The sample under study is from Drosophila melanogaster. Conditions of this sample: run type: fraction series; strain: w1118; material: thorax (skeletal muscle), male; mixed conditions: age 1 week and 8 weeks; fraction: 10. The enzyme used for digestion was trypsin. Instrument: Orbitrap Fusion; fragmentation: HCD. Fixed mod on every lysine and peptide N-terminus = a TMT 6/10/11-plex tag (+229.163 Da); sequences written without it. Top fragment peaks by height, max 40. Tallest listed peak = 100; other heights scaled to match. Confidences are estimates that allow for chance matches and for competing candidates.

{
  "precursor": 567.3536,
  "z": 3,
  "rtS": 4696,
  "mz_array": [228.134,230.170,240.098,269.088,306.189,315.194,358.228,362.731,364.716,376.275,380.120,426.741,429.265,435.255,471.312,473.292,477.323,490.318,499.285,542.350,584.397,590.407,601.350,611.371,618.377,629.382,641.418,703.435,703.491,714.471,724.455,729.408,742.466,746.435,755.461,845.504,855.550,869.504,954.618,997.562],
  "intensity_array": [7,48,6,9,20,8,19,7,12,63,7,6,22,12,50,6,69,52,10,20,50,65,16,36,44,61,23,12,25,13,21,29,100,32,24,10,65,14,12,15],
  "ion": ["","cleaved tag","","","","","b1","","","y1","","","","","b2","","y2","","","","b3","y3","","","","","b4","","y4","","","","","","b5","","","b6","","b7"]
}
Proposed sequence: QLLGNNQLLTK (prob. 0.99)
PTMs: only the fixed ones | Backbone bonds with an ion: 10 of 10 | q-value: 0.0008 | Protein match: Probable cytochrome P450 4s3 (Cyp4s3, Q9VXY0) | Protein positions: 87-97 | Taxon: Drosophila melanogaster | Residues the ladder does not order: none
Probable co-eluting peptide: AQISLLVQQNK, 3+, precursor 567.35. Ions: b2 429.27, y2 490.32, b3 542.35, y3 618.38, b4 629.38, b5 742.47, y4 746.44, y5 845.50, b6 855.55, b7 954.62